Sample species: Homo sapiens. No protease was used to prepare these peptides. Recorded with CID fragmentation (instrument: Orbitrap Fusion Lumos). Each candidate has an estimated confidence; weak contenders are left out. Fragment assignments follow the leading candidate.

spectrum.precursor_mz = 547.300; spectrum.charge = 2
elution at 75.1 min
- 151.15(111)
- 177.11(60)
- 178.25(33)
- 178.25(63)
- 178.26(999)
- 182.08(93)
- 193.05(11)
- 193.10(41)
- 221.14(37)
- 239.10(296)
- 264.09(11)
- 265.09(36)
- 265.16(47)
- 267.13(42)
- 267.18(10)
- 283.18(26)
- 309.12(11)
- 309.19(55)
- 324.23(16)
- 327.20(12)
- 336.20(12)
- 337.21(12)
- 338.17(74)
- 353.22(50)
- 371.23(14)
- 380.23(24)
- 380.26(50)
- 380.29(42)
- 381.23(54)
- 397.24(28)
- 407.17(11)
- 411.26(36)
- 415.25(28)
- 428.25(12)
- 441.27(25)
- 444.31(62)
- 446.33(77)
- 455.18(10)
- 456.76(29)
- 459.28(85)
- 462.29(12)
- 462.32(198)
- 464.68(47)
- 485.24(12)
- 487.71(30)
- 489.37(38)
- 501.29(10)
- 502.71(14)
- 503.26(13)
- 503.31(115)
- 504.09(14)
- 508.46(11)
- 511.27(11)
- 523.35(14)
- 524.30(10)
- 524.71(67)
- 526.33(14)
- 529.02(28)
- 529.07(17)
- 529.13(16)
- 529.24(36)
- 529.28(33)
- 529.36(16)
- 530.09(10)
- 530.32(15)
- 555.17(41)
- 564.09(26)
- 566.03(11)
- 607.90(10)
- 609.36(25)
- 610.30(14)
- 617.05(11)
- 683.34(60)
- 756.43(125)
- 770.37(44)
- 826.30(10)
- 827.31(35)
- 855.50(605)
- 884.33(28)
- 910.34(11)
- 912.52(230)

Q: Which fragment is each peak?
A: 182.08 -> y1+ | 239.10 -> y2+ | 324.23 -> b3+ | 338.17 -> y3+ | 411.26 -> b4+ | 485.24 -> y4+ | 609.36 -> b6+ | 683.34 -> y6+ | 756.43 -> b7+ | 770.37 -> y7+ | 855.50 -> b8+ | 912.52 -> b9+

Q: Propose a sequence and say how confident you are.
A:
- LPISPTFVGY (confidence 99%)

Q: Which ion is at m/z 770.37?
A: m/z 770.37, ion y7+, the last 7 residues (SPTFVGY), charge 1+.

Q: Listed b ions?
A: b3, b4, b6, b7, b8 and b9.